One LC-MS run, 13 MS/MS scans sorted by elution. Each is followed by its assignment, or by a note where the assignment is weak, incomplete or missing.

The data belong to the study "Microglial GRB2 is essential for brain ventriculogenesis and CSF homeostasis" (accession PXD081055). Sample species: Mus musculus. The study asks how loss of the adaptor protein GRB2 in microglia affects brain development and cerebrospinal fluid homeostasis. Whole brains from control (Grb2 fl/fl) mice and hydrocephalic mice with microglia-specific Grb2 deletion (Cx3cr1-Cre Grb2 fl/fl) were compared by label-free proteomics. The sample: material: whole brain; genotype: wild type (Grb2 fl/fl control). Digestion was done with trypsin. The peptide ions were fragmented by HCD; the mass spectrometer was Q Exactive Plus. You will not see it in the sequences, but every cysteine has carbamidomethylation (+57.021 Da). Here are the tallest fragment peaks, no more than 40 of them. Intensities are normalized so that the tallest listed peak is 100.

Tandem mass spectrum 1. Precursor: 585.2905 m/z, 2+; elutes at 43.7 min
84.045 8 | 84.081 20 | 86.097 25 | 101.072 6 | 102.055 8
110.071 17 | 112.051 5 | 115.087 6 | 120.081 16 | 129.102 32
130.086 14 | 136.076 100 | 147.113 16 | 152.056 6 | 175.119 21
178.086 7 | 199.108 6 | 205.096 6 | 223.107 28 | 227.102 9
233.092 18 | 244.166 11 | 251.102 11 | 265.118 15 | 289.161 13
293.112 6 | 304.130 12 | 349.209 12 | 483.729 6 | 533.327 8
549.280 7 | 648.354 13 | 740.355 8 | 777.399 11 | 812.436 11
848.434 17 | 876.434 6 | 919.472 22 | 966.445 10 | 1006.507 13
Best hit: YSAAEDALTTK - 0.99
Formula: C50H80N12O20
Theoretical neutral mass: 1168.5612 Da
Explained intensity: 66%
Backbone bonds with an ion: 8 of 10
From protein: Ketimine reductase mu-crystallin (Crym, O54983)
Peptide ends: one end was not made by the enzyme
Peak identities: 136.076 Imm-Y; 129.102 y1-H2O; 223.107 a2; 86.097 Imm-L/I; 919.472 y9; 84.081 Imm-K-NH3; 233.092 b2-H2O; 848.434 y8; 147.113 y1; 130.086 y1-NH3; 1006.507 y10; 648.354 y6; 304.130 b3-H2O; 349.209 y3; 251.102 b2; 777.399 y7; 102.055 Imm-E; 533.327 y5; 84.045 Imm-E-H2O

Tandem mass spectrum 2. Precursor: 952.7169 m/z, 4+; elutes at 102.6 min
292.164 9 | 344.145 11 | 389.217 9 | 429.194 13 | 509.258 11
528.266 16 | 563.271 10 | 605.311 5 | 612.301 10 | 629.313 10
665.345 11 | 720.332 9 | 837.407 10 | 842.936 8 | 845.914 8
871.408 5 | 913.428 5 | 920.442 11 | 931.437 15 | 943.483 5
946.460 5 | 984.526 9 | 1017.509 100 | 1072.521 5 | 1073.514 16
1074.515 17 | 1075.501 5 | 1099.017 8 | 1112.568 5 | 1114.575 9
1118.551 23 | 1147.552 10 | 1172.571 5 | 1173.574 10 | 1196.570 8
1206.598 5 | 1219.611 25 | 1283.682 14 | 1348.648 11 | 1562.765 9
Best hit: ALDEVTSSQPPPPPPPPPPTQEAQETTPSLDEELSK via the M+1 peak - 0.85
Formula: C166H260N40O62
Theoretical neutral mass: 3805.8422 Da
Explained intensity: 62%
Backbone bonds with an ion: 13 of 35
From protein: Drebrin (Dbn1, Q9QXS6)
Peak identities: 1017.509 y9; 1219.611 y11; 1118.551 y10; 528.266 b5; 931.437 b9; 429.194 b4; 1348.648 y12; 920.442 y8; 509.258 y9++; 344.145 internal DEV; 629.313 b6; 1147.552 y21++; 389.217 internal PPPP; 720.332 y6; 292.164 internal PPP; 1099.017 y20++; 913.428 b9-H2O; 605.311 y5

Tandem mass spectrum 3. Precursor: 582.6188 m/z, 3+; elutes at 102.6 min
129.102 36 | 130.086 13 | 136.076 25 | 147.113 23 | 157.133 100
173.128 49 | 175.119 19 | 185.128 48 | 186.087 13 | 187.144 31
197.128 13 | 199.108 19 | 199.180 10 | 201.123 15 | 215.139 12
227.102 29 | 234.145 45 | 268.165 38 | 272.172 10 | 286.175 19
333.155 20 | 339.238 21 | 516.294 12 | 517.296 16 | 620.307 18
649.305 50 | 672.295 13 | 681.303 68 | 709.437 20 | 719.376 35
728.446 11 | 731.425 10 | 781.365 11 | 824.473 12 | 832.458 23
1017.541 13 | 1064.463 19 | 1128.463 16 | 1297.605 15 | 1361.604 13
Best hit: ALTVPELTQQM(ox)FDSK with a sodium ion in place of a proton (+21.982 Da) (unlocalised) - 0.40
Peak identities: 157.133 a2; 681.303 y11++; 649.305 y11-CH4SO++; 185.128 b2; 234.145 y2; 268.165 b3-H2O; 129.102 y1-H2O; 147.113 y1; 286.175 b3; 1297.605 y11-CH4SO; 130.086 y1-NH3; 1361.604 y11; 672.295 y11-H2O++; 781.365 y13++

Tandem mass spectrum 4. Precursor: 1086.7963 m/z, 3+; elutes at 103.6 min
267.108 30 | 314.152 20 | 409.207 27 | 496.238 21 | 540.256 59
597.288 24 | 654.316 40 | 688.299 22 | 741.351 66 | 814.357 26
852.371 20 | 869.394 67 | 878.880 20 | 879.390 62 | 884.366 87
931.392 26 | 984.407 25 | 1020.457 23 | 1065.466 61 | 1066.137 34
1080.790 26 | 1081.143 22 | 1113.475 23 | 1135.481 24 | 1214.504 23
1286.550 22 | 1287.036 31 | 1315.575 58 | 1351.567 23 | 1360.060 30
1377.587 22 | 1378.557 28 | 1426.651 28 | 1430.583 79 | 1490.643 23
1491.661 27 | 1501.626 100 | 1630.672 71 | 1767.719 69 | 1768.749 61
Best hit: MTVAHM(ox)WFDNQIHEADTTEDQSGTSFDK via the M+1 peak - 0.50; MTVAHM(ox)WFDN(deam)QIHEADTTEDQSGTSFDK - 0.30; MTVAHM(ox)WFDNQ(deam)IHEADTTEDQSGTSFDK - 0.10
From protein: Sodium/potassium-transporting ATPase subunit alpha-3 (Atp1a3, Q6PIC6)
Peak identities under the best match: 1501.626 y14; 884.366 y16++; 1430.583 y13; 1630.672 y15; 1767.719 y16; 869.394 y8; 741.351 y7; 879.390 b14++ isotope; 540.256 b5; 1315.575 y12; 654.316 y6; 267.108 internal HE; 1426.651 b12-CH4SO; 409.207 y3; 814.357 b13++; 1080.790 parent-NH3+++; 597.288 y5; 1135.481 b9; 1490.643 b12; 1214.504 y11; 1020.457 b8; 1113.475 y10; 1377.587 b11; 496.238 y4; 314.152 b3-H2O; 878.880 b14++; 852.371 y8-NH3

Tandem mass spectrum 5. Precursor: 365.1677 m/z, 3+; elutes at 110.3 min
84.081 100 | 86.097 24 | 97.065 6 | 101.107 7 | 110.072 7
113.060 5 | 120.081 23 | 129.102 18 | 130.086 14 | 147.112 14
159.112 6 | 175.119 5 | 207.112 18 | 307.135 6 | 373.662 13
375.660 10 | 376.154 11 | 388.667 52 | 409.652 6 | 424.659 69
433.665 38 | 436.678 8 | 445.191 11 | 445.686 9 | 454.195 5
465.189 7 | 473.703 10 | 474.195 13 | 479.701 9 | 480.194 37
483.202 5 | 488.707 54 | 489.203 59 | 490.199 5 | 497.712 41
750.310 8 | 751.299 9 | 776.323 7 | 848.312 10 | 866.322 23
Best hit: VSFELFADK with a calcium ion in place of two protons (+37.947 Da) (unlocalised) - 0.40
Peak identities: 84.081 Imm-K-NH3; 489.203 y8-NH3++; 488.707 y8-H2O++; 497.712 y8++; 86.097 Imm-L/I; 120.081 Imm-F; 129.102 y1-H2O; 130.086 y1-NH3; 147.112 y1; 445.191 y7-H2O++; 445.686 y7-NH3++; 101.107 Imm-K; 159.112 a2; 454.195 y7++

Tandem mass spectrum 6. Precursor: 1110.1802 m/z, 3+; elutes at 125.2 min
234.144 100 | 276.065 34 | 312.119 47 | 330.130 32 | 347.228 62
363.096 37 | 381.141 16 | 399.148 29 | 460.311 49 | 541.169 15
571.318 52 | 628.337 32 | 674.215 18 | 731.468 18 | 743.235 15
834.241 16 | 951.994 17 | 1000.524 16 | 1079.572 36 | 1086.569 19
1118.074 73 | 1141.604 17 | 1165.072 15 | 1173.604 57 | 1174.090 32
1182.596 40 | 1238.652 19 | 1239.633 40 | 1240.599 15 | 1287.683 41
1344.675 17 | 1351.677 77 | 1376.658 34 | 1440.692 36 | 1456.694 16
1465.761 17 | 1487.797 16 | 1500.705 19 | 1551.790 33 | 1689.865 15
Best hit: EAESCDCLQ(deam)GFQLTHSLGGGTGSGM(ox)GTLLISK - 0.65; EAESCDCLQGFQLTHSLGGGTGSGM(ox)GTLLISK via the M+1 peak - 0.20
Peak identities under the best match: 234.144 y2; 1351.677 y15; 1118.074 y23++; 347.228 y3; 1173.604 y24-H2O++; 460.311 y4; 312.119 b3-H2O; 1287.683 y15-CH4SO; 1182.596 y24++; 363.096 internal SCD; 1079.572 y11; 1376.658 y27++; 276.065 internal CD; 1551.790 y17; 1174.090 y24-NH3++; 330.130 b3; 399.148 b4-H2O; 674.215 b6-H2O; 731.468 y7; 951.994 y20++; 1456.694 y28++; 834.241 b7-H2O; 1487.797 y17-CH4SO

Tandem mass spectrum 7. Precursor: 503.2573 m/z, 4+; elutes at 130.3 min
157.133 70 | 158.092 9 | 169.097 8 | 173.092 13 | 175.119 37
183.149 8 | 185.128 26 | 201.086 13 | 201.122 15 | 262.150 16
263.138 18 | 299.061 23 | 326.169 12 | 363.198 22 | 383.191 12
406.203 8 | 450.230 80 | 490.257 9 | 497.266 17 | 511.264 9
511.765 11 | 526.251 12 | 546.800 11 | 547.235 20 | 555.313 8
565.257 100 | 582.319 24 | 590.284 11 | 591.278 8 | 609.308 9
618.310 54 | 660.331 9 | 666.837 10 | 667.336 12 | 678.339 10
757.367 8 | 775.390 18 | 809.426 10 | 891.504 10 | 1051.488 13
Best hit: AIAELGIYPAVDPLDSTSR plus a sodium ion in place of a proton (+21.982 Da), site not determined - 0.90
From protein: ATP synthase F(1) complex catalytic subunit beta, mitochondrial (Atp5f1b, P56480)
Peak identities: 565.257 y5; 450.230 y4; 157.133 a2; 175.119 y1; 185.128 b2; 363.198 y3; 775.390 y7; 262.150 y2; 173.092 internal AE-CO; 201.086 internal AE; 326.169 internal PLD; 590.284 y11++; 678.339 y6; 660.331 y6-H2O; 158.092 y1-NH3; 169.097 internal PA; 555.313 b6

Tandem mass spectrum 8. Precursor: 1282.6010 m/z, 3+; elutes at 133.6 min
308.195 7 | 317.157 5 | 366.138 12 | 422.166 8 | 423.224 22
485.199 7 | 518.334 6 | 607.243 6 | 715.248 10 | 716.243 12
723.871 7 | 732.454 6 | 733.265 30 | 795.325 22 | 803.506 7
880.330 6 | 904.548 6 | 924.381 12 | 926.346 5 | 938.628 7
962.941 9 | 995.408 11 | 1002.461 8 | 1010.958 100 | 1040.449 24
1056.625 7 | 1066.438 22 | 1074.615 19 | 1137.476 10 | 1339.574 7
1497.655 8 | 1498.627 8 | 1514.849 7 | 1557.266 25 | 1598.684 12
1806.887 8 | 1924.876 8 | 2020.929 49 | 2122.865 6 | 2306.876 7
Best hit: DGESENTPPLPLTLATSTPPLDTGTTTAAAESTNACDK via the M+1 peak - 0.90
Formula: C159H258N42O66S
Theoretical neutral mass: 3843.7844 Da
Explained intensity: 71%
Backbone bonds with an ion: 13 of 37
From protein: MAP7 domain-containing protein 2 (Map7d2, A2AG50)
Peak identities: 1010.958 y20++; 2020.929 y20; 733.265 b7; 1040.449 b10; 795.325 y7; 423.224 internal PPLD; 1066.438 y10; 1598.684 y16; 716.243 b7-NH3; 924.381 y8; 995.408 y9; 1137.476 y11; 715.248 b7-H2O; 1806.887 b18-H2O; 422.166 y3; 1002.461 y20-NH3++; 1497.655 y15; 1339.574 y13; 308.195 internal PPL; 518.334 internal PPLPL; 607.243 y5

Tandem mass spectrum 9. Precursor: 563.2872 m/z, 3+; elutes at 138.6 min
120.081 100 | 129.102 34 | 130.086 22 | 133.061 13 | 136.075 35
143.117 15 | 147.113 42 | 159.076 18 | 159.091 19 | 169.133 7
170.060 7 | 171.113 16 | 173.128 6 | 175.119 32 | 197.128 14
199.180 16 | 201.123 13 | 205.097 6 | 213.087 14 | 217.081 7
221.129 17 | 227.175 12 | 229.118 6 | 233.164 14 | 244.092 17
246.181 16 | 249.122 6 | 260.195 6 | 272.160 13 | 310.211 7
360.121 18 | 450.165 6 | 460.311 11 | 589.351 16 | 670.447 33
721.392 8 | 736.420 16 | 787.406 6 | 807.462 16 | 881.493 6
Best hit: TGLFTPDM(ox)AFETIVK via the M+2 peak - 0.99
Formula: C77H120N16O24S
Theoretical neutral mass: 1684.8382 Da
Explained intensity: 47%
Backbone bonds with an ion: 8 of 14
From protein: Dynamin-1 (Dnm1, P39053)
Peak identities: 120.081 Imm-F; 147.113 y1; 129.102 y1-H2O; 130.086 y1-NH3; 360.121 internal PDM(ox); 159.076 b2; 589.351 y5; 246.181 y2; 807.462 y7; 736.420 y6; 272.160 b3; 460.311 y4

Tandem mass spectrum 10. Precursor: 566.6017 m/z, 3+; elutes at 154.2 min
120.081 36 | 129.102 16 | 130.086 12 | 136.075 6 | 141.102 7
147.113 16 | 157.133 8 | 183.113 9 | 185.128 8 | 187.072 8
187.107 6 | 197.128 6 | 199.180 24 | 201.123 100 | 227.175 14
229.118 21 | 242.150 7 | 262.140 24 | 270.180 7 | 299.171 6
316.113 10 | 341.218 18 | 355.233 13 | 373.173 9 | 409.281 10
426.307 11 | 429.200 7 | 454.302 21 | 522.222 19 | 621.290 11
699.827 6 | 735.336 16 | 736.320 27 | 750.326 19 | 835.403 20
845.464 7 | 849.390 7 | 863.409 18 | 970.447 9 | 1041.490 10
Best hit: DLADELALVDVMEDK, carrying a sodium ion in place of a proton (+21.982 Da) at an undetermined site - 0.90
From protein: L-lactate dehydrogenase A chain (Ldha, P06151)
Peak identities: 201.123 a2; 736.320 y6; 262.140 y2; 229.118 b2; 522.222 y4; 750.326 b7; 863.409 b8; 735.336 y13++; 147.113 y1; 129.102 y1-H2O; 130.086 y1-NH3; 621.290 y5; 373.173 y3-H2O; 157.133 internal LA-CO; 187.072 internal AD; 185.128 internal LA; 699.827 y12++

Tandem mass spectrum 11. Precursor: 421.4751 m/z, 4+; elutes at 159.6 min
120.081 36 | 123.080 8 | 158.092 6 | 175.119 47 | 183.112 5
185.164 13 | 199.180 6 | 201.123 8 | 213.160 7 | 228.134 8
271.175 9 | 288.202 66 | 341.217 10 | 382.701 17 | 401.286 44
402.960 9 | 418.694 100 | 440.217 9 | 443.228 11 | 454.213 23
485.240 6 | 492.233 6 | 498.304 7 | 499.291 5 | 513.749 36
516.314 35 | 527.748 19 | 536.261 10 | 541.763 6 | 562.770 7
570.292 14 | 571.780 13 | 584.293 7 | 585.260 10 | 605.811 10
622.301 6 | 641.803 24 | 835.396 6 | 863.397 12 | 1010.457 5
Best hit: IVQVTAADAFLDLIR plus a calcium ion in place of two protons (+37.947 Da), site not determined - 0.90
From protein: Excitatory amino acid transporter 1 (Slc1a3, P56564)
Peak identities: 288.202 y2; 175.119 y1; 401.286 y3; 120.081 Imm-F; 516.314 y4; 527.748 y9-NH3++; 571.780 y10++; 185.164 a2; 536.261 y9++; 341.217 b3; 271.175 y2-NH3; 228.134 internal VQ; 201.123 internal VT; 498.304 y4-H2O; 213.160 b2; 562.770 y10-H2O++; 492.233 y8-NH3++; 158.092 y1-NH3; 622.301 y11++; 183.112 internal VT-H2O; 499.291 y4-NH3

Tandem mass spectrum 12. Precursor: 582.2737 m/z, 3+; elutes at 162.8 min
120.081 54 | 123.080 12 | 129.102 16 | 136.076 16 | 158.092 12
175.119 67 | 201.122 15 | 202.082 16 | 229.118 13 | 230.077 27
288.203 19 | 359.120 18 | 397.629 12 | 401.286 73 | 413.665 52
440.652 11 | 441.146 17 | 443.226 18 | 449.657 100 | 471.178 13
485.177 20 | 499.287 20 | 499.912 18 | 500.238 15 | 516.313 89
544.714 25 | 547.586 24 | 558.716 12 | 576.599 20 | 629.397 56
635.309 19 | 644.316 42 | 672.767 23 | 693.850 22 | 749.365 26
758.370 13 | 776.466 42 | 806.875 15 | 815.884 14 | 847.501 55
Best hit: NDEVSSLDAFLDLIR with a calcium ion in place of two protons (+37.947 Da); the site is not settled - 0.90
From protein: Excitatory amino acid transporter 2 (Slc1a2, P43006)
Peak identities: 516.313 y4; 401.286 y3; 175.119 y1; 629.397 y5; 847.501 y7; 120.081 Imm-F; 776.466 y6; 644.316 y11++; 230.077 b2; 749.365 y13-H2O++; 693.850 y12++; 499.287 y4-NH3; 576.599 parent-NH3+++; 635.309 y11-H2O++; 288.203 y2; 359.120 b3; 202.082 a2; 806.875 y14-H2O++; 201.122 internal SL; 815.884 y14++; 229.118 internal EV; 758.370 y13++; 158.092 y1-NH3

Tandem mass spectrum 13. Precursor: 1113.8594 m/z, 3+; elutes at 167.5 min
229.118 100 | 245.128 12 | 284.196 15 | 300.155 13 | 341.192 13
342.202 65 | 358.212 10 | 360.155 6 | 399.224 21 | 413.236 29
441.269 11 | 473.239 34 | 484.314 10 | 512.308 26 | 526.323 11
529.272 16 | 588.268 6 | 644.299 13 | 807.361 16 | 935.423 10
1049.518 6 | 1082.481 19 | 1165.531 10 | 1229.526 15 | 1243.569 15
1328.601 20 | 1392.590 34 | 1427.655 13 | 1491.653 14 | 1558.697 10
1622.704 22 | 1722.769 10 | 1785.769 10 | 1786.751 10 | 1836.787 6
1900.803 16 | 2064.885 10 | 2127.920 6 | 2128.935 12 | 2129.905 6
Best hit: VEIVAINDPFIDLN(deam)YMVYM(ox)FQYDSTHGK - 0.60; VEIVAIN(deam)DPFIDLNYMVYM(ox)FQYDSTHGK - 0.20; VEIVAINDPFIDLNYMVYM(ox)FQYDSTHGK via the M+1 peak - 0.05
Peak identities under the best match: 229.118 b2; 342.202 b3; 473.239 internal DPFI; 1392.590 y11; 413.236 internal EIVA; 512.308 b5; 1622.704 y13; 1082.481 y9; 529.272 y5; 1900.803 y15; 807.361 y7; 284.196 internal IVA; 1243.569 y20++; 1229.526 y10; 1491.653 y12; 1427.655 y12-CH4SO; 341.192 y3; 644.299 y6; 245.128 internal PF; 441.269 b4; 1165.531 y10-CH4SO; 358.212 internal PFI; 1785.769 y14; 935.423 y8; 1558.697 y13-CH4SO; 484.314 a5; 360.155 internal DPF; 1836.787 y15-CH4SO